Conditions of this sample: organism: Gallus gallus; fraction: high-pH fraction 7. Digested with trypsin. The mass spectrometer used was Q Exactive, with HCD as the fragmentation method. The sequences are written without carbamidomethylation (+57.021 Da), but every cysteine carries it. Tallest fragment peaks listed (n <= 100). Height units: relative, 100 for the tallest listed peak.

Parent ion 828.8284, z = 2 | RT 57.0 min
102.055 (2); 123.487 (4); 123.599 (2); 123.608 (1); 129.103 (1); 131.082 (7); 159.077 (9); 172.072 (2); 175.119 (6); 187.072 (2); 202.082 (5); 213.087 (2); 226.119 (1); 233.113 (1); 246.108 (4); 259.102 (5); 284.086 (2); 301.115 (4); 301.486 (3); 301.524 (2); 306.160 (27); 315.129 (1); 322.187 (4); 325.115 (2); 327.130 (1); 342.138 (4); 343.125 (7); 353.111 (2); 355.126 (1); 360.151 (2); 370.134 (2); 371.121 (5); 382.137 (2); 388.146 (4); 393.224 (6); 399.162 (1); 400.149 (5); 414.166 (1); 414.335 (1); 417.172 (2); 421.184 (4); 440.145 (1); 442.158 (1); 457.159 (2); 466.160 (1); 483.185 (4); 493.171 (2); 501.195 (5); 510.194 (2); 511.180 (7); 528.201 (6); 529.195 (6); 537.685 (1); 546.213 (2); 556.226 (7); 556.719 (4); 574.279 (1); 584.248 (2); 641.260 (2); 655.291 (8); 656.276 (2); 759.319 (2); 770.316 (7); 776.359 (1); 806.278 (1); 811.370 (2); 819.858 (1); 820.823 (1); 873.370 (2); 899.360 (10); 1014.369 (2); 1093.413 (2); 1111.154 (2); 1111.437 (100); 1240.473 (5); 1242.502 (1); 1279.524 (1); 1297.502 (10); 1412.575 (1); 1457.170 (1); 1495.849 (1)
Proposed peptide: SASNGEPDEDAYDMR
Reliability: firm, 99%
Chemical formula: C65H97N19O30S
Monoisotopic mass: 1655.6369 Da
Explained intensity: 74%
Neutral mass: 1655.642 Da
Termini: one end was not made by the enzyme
Order not shown by the fragments: S1-A2
Labelled peaks: y1+ 175.119; y2+ 306.160; y3+ 421.184; y4+ 584.248; y5+ 655.291; y6+ 770.316; y7+ 899.360; y8+ 1014.369; y9+ 1111.437; y9++ 556.226; y10+ 1240.473; y11+ 1297.502; b2+ 159.077; b3+ 246.108; b4+ 360.151; b5+ 417.172; b6+ 546.213; y9-H2O+ 1093.413; b4-H2O+ 342.138; b4-NH3+ 343.125; b5-H2O+ 399.162; b5-NH3+ 400.149; b6-H2O+ 528.201; b6-NH3+ 529.195; a2+ 131.082; int(NG) 172.072; int(GE) 187.072; int(SN) 202.082; int(PD) 213.087; int(SNG) 259.102; int(NGE) 301.115; int(SNGE) 388.146; int(PDED) 457.159; Imm-E 102.055